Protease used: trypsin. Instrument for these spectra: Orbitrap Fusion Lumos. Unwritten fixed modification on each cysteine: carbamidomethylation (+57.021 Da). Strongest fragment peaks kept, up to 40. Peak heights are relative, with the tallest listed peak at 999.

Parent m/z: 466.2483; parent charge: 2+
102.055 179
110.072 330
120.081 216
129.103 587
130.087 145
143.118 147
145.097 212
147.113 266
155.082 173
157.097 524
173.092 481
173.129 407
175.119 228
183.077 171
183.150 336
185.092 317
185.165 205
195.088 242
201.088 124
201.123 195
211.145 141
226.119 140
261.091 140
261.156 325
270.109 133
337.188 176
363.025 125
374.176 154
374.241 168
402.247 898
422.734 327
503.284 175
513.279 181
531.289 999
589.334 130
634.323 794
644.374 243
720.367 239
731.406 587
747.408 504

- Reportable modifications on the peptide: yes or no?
  The answer is no.

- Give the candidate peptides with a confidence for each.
  1) SPIMEINK 99%

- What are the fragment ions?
  m/z 634.323: y5+
m/z 129.103: y1-H2O+
m/z 157.097: a2+
m/z 747.408: y6+
m/z 422.734: y7++
m/z 261.156: y2+
m/z 185.092: b2+
m/z 147.113: y1+
m/z 102.055: imm. E
m/z 503.284: y4+
m/z 374.241: y3+
m/z 374.176: internal-IME
m/z 130.087: y1-NH3+

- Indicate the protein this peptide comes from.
  Phosphate ABC transporter substrate-binding protein (VC_2455, Q9KPB8), residues 29 to 36.

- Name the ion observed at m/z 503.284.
  What appears at m/z 503.284 is y4+, namely the last 4 residues (EINK), charge 1+.